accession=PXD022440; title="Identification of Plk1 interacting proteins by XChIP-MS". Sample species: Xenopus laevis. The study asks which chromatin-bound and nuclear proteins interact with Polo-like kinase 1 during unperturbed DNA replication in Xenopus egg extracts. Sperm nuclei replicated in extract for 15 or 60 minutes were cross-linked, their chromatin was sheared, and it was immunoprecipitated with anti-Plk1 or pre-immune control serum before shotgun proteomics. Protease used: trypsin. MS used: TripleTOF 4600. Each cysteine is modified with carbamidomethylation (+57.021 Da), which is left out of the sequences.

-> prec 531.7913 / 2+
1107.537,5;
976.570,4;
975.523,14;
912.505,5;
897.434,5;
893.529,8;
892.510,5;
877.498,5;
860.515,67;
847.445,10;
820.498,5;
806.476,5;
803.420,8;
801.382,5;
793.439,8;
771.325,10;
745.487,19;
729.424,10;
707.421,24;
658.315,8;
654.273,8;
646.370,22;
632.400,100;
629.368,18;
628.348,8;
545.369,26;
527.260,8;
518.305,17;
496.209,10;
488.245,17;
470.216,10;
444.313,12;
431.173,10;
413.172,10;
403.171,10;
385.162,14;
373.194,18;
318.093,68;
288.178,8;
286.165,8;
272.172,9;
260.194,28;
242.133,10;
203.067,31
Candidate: SDDLSTAILK
Match confidence: 99%
Chemical formula: C45H79N11O18 | Calculated mass: 1061.5605 Da | Error: +7.1 ppm | Intensity explained: 54% | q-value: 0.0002
Fragment assignments: {"203.067": "b2", "260.194": "y2", "318.093": "b3", "413.172": "b4-H2O", "431.173": "b4", "444.313": "y4", "545.369": "y5", "632.400": "y6", "745.487": "y7", "860.515": "y8", "975.523": "y9"}